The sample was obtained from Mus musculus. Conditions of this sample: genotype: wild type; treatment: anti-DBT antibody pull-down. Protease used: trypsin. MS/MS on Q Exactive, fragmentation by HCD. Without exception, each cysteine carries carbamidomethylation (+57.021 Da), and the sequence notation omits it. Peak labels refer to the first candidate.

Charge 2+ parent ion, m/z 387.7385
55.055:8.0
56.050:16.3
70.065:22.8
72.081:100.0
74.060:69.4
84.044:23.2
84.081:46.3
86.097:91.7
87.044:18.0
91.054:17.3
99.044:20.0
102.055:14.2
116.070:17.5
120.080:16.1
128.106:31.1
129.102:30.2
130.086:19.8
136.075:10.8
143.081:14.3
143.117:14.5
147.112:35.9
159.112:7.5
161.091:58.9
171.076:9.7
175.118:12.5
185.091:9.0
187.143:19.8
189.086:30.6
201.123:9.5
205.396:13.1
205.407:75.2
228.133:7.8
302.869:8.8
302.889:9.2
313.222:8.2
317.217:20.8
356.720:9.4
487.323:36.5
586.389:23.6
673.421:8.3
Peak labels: [(147.112, "y_1"), (317.217, "y_3"), (487.323, "y_5"), (586.389, "y_6"), (673.421, "y_7"), (189.086, "b_2"), (129.102, "y_1-H2O"), (130.086, "y_1-NH3"), (171.076, "b_2-H2O"), (74.060, "a_1"), (161.091, "a_2"), (228.133, "int(GIG)"), (72.081, "immonium V"), (84.081, "immonium K-NH3"), (86.097, "immonium L/I")]
What it could be: {"TSVGIGLK": "secure"}
Theoretical neutral mass: 773.4647 Da
Bond coverage: 5 of 7
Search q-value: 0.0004
Source protein: Agrin (Agrn, A2ASQ1)
Species: Mus musculus